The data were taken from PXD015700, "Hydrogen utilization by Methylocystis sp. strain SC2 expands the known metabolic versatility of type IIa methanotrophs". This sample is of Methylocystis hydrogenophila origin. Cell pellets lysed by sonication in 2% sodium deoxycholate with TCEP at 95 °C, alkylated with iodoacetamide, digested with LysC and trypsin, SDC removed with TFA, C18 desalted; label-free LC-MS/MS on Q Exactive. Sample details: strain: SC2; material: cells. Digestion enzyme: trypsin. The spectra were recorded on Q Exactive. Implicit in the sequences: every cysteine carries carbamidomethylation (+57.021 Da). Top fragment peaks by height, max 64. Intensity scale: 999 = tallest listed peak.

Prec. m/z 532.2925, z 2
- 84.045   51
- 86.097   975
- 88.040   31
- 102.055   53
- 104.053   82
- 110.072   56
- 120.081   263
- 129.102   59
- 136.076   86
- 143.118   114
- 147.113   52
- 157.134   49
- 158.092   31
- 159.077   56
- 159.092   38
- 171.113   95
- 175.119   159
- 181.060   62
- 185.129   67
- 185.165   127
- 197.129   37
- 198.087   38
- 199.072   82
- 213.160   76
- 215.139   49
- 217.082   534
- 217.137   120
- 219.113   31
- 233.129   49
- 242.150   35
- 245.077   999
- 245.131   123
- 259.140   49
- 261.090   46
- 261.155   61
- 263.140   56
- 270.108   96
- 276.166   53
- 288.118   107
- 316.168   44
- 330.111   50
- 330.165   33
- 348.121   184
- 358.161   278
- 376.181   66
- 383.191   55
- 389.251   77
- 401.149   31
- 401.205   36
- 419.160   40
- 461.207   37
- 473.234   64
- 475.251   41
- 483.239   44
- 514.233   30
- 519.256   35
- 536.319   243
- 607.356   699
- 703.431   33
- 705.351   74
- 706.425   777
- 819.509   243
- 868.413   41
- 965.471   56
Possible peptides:
#1 DEIVAFLTR: 0.99
Modifications: none; Molecular formula: C48H78N12O15; Mass error: -0.5 ppm; Intensity explained: 72%; Bond coverage: 7 of 8; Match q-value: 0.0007
Peaks accounted for: 175.119 -> y1, 276.166 -> y2, 389.251 -> y3, 536.319 -> y4, 607.356 -> y5, 706.425 -> y6, 819.509 -> y7, 245.077 -> b2, 358.161 -> b3, 158.092 -> y1-NH3, 259.140 -> y2-NH3, 88.040 -> a1, 217.082 -> a2, 330.165 -> a3, 143.118 -> internal-VA-CO, 171.113 -> internal-VA, 185.165 -> internal-IV-CO, 197.129 -> internal-LT-H2O, 213.160 -> internal-IV, 215.139 -> internal-LT, 219.113 -> internal-AF, 84.045 -> immonium E-H2O, 86.097 -> immonium L/I, 102.055 -> immonium E, 120.081 -> immonium F